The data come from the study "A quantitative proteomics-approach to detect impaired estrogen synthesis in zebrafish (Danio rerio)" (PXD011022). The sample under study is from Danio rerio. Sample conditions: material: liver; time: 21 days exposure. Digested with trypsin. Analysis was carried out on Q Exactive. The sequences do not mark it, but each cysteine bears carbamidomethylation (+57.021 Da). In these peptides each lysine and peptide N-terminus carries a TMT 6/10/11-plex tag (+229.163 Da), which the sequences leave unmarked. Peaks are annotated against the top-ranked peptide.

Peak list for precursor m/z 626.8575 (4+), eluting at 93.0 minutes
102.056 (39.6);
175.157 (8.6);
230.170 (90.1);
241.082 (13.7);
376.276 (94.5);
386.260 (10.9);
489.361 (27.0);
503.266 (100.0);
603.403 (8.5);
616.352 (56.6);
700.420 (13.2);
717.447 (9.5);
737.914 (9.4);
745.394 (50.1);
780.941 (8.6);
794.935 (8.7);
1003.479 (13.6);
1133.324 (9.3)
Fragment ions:
- b3, 503.266
- y1, 376.276
- tag ion, 230.170
- b4, 616.352
- b5, 745.394
- imm(E), 102.056
- y2, 489.361
- b7, 1003.479
- y4-NH3, 700.420
- y4, 717.447
- y3, 603.403
Interpretation: ASDLEEELKNVTNNLK
Match probability: 99%
Also possible: none in contention
Mass error: -3.7 ppm | Matched intensity: 88% | Bonds covered: 8 of 15 | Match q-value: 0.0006 | Protein's organism: Danio rerio | Measured neutral mass: 2503.401 Da | Order not shown by the fragments: A1-D3, L8-T12